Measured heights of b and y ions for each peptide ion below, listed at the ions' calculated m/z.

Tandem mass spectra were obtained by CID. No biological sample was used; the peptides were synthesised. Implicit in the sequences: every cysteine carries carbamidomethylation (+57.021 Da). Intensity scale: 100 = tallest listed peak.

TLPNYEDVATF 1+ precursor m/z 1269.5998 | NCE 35
589.298,3 b(5)+
681.309,1 y(6)+
718.341,21 b(6)+
833.368,7 b(7)+
844.372,3 y(7)+
932.436,36 b(8)+
958.415,2 y(8)+
1003.473,30 b(9)+
1055.468,100 y(9)+
1104.521,29 b(10)+

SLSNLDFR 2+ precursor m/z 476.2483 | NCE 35
175.119,2 y(1)+
201.123,28 b(2)+
288.155,6 b(3)+
322.187,24 y(2)+
376.190,7 y(6)++
402.198,6 b(4)+
432.732,3 y(7)++
437.214,29 y(3)+
515.282,9 b(5)+
550.298,10 y(4)+
630.309,10 b(6)+
664.341,11 y(5)+
751.373,100 y(6)+
777.378,1 b(7)+

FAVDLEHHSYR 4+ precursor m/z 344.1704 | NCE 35
169.595,2 y(2)++
175.119,4 y(1)+
213.111,6 y(3)++
219.113,17 b(2)+
233.782,7 y(5)+++
281.640,5 y(4)++
314.491,50 y(7)+++
317.156,4 b(8)+++
318.181,4 b(3)+
338.182,2 y(2)+
350.170,13 y(5)++
352.833,4 y(8)+++
385.856,100 y(9)+++
406.701,5 b(7)++
409.535,73 y(10)+++
414.691,10 y(6)++
425.214,6 y(3)+
433.208,14 b(4)+
471.233,20 y(7)++
475.230,3 b(8)++
528.747,98 y(8)++
546.292,3 b(5)+
562.273,3 y(4)+
578.281,4 y(9)++

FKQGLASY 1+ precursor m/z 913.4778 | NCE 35
276.171,4 b(2)+
404.229,14 b(3)+
461.251,3 b(4)+
510.256,1 y(5)+
574.335,49 b(5)+
638.314,29 y(6)+
645.372,100 b(6)+
732.404,100 b(7)+
766.409,7 y(7)+

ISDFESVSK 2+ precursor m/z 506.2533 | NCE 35
201.123,22 b(2)+
234.145,4 y(2)+
316.150,7 b(3)+
333.213,2 y(3)+
406.195,2 y(7)++
420.245,13 y(4)+
449.711,2 y(8)++
463.219,4 b(4)+
549.288,18 y(5)+
592.261,5 b(5)+
679.293,1 b(6)+
696.356,23 y(6)+
778.362,3 b(7)+
811.383,100 y(7)+
865.394,2 b(8)+
898.415,60 y(8)+

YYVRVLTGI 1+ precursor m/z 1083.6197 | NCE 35
327.134,21 b(2)+
403.255,3 y(4)+
426.202,16 b(3)+
502.324,3 y(5)+
582.303,100 b(4)+
658.425,15 y(6)+
681.372,24 b(5)+
757.493,18 y(7)+
794.456,27 b(6)+
895.504,20 b(7)+
920.556,9 y(8)+
952.525,54 b(8)+

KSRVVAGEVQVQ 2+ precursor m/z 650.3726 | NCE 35
246.145,9 y(2)+
372.235,2 b(3)+
374.203,3 y(3)+
414.240,2 b(8)++
463.775,9 b(9)++
471.304,3 b(4)+
473.272,3 y(4)+
527.804,35 b(10)++
542.809,3 y(10)++
570.372,13 b(5)+
577.338,100 b(11)++
586.325,53 y(11)++
602.314,4 y(5)+
641.409,74 b(6)+
698.431,3 b(7)+
730.373,4 y(7)+
827.473,13 b(8)+
926.542,20 b(9)+
928.510,2 y(9)+
1054.600,24 b(10)+
1153.669,11 b(11)+
1171.643,5 y(11)+

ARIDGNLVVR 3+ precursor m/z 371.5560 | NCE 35
171.118,5 b(3)++
175.119,27 y(1)+
187.132,9 y(3)++
228.146,2 b(2)+
243.674,11 y(4)++
257.143,6 b(5)++
274.187,100 y(2)+
300.695,3 y(5)++
314.164,17 b(6)++
329.206,2 y(6)++
341.230,2 b(3)+
373.256,6 y(3)+
386.719,1 y(7)++
420.240,47 b(8)++
443.261,2 y(8)++
456.257,17 b(4)+
469.775,4 b(9)++
486.340,12 y(4)+
513.278,4 b(5)+
627.321,29 b(6)+
740.405,13 b(7)+